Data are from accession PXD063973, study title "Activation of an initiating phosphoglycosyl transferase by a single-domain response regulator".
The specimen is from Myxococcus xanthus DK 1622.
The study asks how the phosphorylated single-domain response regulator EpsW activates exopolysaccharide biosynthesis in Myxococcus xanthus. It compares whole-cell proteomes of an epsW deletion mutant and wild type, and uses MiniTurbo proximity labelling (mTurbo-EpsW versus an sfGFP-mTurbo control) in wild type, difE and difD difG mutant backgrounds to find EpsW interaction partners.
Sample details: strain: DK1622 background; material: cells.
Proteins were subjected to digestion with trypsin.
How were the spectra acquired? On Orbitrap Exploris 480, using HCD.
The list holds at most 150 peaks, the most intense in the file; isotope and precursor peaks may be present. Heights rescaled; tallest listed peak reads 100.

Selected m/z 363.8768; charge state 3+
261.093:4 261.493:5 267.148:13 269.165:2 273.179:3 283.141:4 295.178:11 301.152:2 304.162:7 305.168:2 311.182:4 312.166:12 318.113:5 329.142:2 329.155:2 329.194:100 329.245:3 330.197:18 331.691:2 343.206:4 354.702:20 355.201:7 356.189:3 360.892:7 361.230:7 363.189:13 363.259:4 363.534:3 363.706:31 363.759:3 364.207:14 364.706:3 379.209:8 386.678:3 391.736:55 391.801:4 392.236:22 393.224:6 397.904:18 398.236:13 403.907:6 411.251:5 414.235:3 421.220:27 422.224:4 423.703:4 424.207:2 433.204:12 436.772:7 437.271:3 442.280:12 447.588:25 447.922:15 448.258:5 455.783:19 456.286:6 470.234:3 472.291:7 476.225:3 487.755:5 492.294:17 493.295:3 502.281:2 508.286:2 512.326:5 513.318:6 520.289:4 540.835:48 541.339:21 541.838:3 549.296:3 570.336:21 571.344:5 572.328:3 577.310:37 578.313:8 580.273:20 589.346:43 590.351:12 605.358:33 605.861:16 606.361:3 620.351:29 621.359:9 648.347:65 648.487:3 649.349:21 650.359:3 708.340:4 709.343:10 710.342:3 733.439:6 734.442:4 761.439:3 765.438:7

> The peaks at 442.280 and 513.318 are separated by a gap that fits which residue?
Here the gap is 71.038, a match for alanine (A) with its residue mass of 71.037.

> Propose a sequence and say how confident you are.
RTYVGALPGR
Confidence: 0.99

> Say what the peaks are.
311.182 = y3-H2O | 312.166 = y3-NH3 | 329.194 = y3 | 330.197 = y3 iso1 | 393.224 = a3 | 421.220 = b3 | 422.224 = b3 iso1 | 442.280 = y4 | 492.294 = a4 | 493.295 = a4 iso1 | 502.281 = b4-H2O | 513.318 = y5 | 520.289 = b4 | 570.336 = y6 | 571.344 = y6 iso1 | 577.310 = b5 | 578.313 = b5 iso1 | 620.351 = a6 | 621.359 = a6 iso1 | 648.347 = b6 | 649.349 = b6 iso1 | 733.439 = a7 | 734.442 = a7 iso1 | 761.439 = b7

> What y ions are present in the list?
y3, y4, y5 and y6.

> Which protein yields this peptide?
Lon protease 2 (lon2, P36774), residues 419 to 428; number of other genes with the same peptide: 1.

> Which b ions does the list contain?
b3, b4, b5, b6 and b7.